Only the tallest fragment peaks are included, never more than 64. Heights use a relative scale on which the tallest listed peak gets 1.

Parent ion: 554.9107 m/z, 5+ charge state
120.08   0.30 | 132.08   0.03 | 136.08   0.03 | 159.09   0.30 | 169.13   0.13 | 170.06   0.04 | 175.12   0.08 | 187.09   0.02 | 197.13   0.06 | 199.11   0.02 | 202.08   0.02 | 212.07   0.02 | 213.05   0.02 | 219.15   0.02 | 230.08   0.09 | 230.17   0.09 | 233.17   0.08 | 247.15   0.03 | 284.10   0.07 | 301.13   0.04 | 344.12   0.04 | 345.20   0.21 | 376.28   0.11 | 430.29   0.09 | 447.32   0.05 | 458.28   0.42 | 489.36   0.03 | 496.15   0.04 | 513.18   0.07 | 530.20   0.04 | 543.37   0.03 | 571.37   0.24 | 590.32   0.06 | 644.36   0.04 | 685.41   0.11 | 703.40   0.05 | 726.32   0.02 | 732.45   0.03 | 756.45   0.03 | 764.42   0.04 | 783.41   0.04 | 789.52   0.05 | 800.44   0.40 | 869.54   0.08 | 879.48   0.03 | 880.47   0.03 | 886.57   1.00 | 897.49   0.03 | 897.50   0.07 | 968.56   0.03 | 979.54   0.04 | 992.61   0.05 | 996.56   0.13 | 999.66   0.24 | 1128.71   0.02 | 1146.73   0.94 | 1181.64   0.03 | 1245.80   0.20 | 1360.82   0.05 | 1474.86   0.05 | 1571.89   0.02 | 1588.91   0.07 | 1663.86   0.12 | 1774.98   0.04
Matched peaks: y1 +R (175.12), y5 (789.52), y6 +P (886.57), y7 +L (999.66), y8 +F (1146.73), y9 +V (1245.80), y10 +D (1360.82), y11 +N (1474.86), y12 +N (1588.91), y13 +W (1774.98), b1 +(tmt)-D (345.20), b2 +L (458.28), b3 +I (571.37), b4 +N (685.41), b5 +D (800.44), b6 +P (897.49), b7 +V (996.56), y6-NH3 (869.54), y8-H2O (1128.71), y12-NH3 (1571.89), b5-NH3 (783.41), b6-H2O (879.48), b6-NH3 (880.47), b7-NH3 (979.54), a2 (430.29), a3 (543.37), a7 (968.56), PV-CO internal (169.13), PV internal (197.13), PT internal (199.11), ND-CO internal (202.08), VF-CO internal (219.15), ND internal (230.08), VF internal (247.15), WN internal (301.13), NND internal (344.12), WNND internal (530.20), PVWNND internal (726.32), imm. F (120.08), imm. W (159.09), cleaved tag (230.17)
Proposed sequence: (tmt)-DLINDPVWNNDVFLPTVGK(tmt)R
Certainty: 0.99
PTMs: a TMT 6/10/11-plex tag on the N-terminus and a TMT 6/10/11-plex tag on K19
Formula: C121[13C]8H202N30[15N]2O35
Error: -1.7 ppm
Matched intensity: 84%
Bonds covered: 16 of 19
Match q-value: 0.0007
Protein's organism: Cupriavidus necator
Neutral mass: 2769.517 Da
Stretches of unproven order: T16-K19

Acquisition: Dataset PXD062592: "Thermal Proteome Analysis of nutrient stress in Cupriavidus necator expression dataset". Taxonomy: Cupriavidus necator H16. Digestion was done with trypsin. Measurements were performed with Q Exactive as the instrument. Peaks come from MaxQuant's processed lists, in which most multiply charged fragments are given as 1+.